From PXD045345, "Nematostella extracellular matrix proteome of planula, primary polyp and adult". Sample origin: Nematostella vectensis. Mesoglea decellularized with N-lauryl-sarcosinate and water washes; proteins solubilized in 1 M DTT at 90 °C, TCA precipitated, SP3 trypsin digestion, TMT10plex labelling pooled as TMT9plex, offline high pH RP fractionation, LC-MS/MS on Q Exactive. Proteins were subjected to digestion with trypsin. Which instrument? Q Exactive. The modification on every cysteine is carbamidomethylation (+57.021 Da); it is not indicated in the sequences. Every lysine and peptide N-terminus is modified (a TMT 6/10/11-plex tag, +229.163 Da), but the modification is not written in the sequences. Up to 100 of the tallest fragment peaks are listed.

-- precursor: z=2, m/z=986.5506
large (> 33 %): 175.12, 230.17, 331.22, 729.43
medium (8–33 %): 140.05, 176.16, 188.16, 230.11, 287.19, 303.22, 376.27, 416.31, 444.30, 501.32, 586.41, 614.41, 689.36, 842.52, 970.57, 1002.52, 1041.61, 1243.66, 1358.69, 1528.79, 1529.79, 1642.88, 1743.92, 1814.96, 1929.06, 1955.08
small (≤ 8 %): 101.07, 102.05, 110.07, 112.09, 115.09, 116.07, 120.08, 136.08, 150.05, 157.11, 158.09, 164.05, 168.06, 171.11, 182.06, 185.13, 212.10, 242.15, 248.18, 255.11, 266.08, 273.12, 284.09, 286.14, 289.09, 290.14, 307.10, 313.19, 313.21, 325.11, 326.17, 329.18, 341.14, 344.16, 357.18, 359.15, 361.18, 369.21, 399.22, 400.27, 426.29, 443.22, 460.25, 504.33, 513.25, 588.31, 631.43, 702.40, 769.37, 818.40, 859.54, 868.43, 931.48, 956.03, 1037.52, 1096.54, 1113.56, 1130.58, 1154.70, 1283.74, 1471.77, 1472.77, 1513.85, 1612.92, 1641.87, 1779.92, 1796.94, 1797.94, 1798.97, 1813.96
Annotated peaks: y1 = 175.12; b1 = 331.22; cleaved tag = 230.17; b5 = 729.43; b3 = 501.32; y11 = 1243.66; b2 = 444.30; b8 = 1041.61; a1 = 303.22; y6 = 689.36; b7 = 970.57; b6 = 842.52; b4 = 614.41; a2 = 416.31; y14 = 1528.79; y12 = 1358.69; y9 = 1002.52; a4 = 586.41; internal TQ = 230.11; imm. Q = 101.07; y1-NH3 = 158.09; imm. R-NH3 = 112.09; y15 = 1641.87; b9 = 1154.70; y10 = 1130.58; y3 = 361.18; y8 = 931.48; y2-NH3 = 273.12; y7 = 818.40; y3-NH3 = 344.16; b2-H2O = 426.29; b10 = 1283.74; y4 = 460.25; y2 = 290.14; internal TQV = 329.18; internal GID = 286.14; y1-H2O = 157.11; internal TQ-H2O = 212.10; y5 = 588.31; y10-NH3 = 1113.56; internal DLQ = 357.18; y4-NH3 = 443.22; internal LQA = 313.19; internal ETQ-H2O = 341.14; internal IGID = 399.22; internal LQ = 242.15; internal AL = 185.13; y13 = 1471.77; imm. E = 102.05; internal ETQ = 359.15; internal IG = 171.11
Possible peptides:
* TIGIDLQALETQVADR (0.99)
Molecular formula: C82[13C]4H147N22[15N]O29 | Theoretical neutral mass: 1971.0840 Da | Backbone bonds with an ion: 15 of 15 | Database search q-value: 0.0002 | Residues the ladder does not order: none